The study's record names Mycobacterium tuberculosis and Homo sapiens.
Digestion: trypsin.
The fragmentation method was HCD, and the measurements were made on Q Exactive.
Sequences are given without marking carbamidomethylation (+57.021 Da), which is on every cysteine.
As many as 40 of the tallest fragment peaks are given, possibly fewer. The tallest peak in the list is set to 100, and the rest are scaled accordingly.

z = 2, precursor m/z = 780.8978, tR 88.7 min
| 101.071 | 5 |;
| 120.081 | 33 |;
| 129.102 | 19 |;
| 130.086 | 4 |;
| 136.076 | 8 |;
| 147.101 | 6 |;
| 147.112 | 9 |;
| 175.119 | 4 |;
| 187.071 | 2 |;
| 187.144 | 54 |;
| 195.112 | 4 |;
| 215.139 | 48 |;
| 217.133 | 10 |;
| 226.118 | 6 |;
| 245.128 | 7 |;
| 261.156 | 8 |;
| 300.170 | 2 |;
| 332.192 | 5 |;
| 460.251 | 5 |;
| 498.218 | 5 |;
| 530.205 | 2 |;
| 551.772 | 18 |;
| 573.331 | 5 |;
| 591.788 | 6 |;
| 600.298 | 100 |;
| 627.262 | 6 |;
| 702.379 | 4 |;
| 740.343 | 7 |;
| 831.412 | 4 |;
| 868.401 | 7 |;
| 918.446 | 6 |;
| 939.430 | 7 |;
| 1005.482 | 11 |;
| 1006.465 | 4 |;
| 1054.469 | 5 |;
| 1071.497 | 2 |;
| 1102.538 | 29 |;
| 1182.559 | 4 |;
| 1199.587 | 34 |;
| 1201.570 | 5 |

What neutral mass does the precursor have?
The expression (m/z − 1.00728) × 2 evaluates to 1559.781 Da.

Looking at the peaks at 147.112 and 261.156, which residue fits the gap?
They sit 114.044 apart, and that matches asparagine (N) (residue mass 114.043).

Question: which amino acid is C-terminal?
Lysine [K].

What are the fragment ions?
147.112 -> y1, 261.156 -> y2, 332.192 -> y3, 460.251 -> y4, 573.331 -> y5, 702.379 -> y6, 831.412 -> y7, 918.446 -> y8, 1005.482 -> y9, 1102.538 -> y10, 551.772 -> y10²⁺, 1199.587 -> y11, 600.298 -> y11²⁺, 215.139 -> b2, 129.102 -> y1-H2O, 130.086 -> y1-NH3, 1182.559 -> y11-NH3, 591.788 -> y11-NH3²⁺, 187.144 -> a2, 195.112 -> internal PP, 217.133 -> internal FP-CO, 245.128 -> internal FP, 498.218 -> internal PPSSE, 530.205 -> internal PSSEE, 627.262 -> internal PPSSEE, 101.071 -> Q immonium, 120.081 -> F immonium

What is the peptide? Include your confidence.
TLFPPSSEELQANK [99%]

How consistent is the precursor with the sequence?
The deviation from the calculated m/z of 780.8988 is -1.3 ppm.